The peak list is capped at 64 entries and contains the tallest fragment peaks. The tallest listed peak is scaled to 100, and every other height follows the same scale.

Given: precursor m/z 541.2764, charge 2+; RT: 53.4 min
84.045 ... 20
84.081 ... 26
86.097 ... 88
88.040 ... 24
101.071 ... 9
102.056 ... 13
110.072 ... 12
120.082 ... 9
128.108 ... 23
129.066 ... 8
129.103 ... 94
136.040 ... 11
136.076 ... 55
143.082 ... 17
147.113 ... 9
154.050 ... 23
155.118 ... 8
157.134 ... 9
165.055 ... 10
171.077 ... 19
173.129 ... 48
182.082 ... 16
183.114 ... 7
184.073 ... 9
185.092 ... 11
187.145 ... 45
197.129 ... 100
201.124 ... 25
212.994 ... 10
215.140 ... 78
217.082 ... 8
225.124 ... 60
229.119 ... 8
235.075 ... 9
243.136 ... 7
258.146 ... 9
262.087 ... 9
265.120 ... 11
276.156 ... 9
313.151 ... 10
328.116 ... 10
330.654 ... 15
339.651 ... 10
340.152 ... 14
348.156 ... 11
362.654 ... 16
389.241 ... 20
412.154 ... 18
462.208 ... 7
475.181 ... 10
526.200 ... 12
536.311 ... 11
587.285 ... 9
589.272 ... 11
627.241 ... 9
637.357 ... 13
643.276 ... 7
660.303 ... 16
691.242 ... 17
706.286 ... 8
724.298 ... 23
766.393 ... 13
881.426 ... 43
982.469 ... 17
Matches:
1. VTDETFLEK (prob. 0.99)
Chemical formula: C48H76N10O18 | Calculated mass: 1080.5339 Da | Mass error: +4.0 ppm | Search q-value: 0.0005 | Measured neutral mass: 1080.538 Da | Stretches of unproven order: none
Annotated peaks: immonium E-H2O 84.045, immonium K-NH3 84.081, immonium L/I 86.097, immonium D 88.040, immonium E 102.056, immonium F 120.082, y1-H2O 129.103, y1 147.113, a2 173.129, b2-H2O 183.114, b2 201.124, y2-H2O 258.146, y2 276.156, y3 389.241, y4 536.311, y5 637.357, y6 766.393, y7 881.426, y8 982.469

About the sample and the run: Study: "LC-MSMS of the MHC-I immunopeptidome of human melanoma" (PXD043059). The specimen is from Homo sapiens. Sample conditions: extract: MHC class I immunoprecipitated peptides. Keep in mind that nobody digested this sample with a protease before measuring it. Spectra were acquired on orbitrap.